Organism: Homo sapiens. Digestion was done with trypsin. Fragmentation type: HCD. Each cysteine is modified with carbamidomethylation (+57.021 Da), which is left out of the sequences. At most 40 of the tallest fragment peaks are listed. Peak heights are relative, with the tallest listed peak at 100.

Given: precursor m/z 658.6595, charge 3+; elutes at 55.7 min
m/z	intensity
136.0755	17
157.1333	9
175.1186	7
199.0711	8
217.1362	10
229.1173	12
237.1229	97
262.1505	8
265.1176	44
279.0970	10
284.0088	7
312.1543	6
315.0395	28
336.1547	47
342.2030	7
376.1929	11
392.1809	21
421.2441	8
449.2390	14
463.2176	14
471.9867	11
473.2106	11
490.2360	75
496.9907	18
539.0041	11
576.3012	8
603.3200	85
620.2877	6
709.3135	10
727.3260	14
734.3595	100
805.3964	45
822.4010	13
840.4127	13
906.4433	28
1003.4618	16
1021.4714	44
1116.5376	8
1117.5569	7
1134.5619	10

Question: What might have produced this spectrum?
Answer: TYAIYDLLDTAMINNSR (99%)

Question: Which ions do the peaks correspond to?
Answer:
136.0755	Y immonium
175.1186	y1
229.1173	int DL
237.1229	a2
262.1505	y2
265.1176	b2
279.0970	int YD
336.1547	b3
342.2030	int DLL
376.1929	y3
392.1809	int IYD
421.2441	a4
449.2390	b4
463.2176	int AIYD
473.2106	y4-17
490.2360	y4
603.3200	y5
709.3135	b6-18
727.3260	b6
734.3595	y6
805.3964	y7
822.4010	b7-18
840.4127	b7
906.4433	y8
1003.4618	y9-18
1021.4714	y9
1116.5376	y10-18
1134.5619	y10

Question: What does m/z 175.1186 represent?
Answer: m/z: 175.1186 | Ion: y1 | Description: the last residue (R), charge 1+